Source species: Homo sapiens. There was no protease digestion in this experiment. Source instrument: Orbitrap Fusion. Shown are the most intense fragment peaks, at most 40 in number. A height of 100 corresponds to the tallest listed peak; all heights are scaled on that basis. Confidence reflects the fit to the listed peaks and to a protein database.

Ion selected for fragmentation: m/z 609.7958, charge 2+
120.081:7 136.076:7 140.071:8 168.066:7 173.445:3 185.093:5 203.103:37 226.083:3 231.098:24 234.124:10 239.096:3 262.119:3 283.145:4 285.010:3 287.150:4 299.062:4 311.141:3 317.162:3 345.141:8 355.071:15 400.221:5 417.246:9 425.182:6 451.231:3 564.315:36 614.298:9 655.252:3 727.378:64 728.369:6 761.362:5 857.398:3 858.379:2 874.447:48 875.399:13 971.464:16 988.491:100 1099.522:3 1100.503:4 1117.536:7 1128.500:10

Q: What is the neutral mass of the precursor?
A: The expression (m/z − 1.00728) × 2 evaluates to 1217.577 Da.

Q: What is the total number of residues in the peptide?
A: It contains 9 residues.

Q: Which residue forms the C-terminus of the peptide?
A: L/I, leucine or isoleucine.

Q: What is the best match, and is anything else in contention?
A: TENFYFREI (prob. 99%)

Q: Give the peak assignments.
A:
imm. F	120.081
imm. Y	136.076
a2	203.103
b2	231.098
int(NF-CO)	234.124
int(NF)	262.119
int(FY-CO)	283.145
int(FY)	311.141
b3	345.141
y3-NH3	400.221
y3	417.246
int(NFY)	425.182
y4	564.315
y5	727.378
y6	874.447
y7-NH3	971.464
y7	988.491
y8-H2O	1099.522
y8-NH3	1100.503
y8	1117.536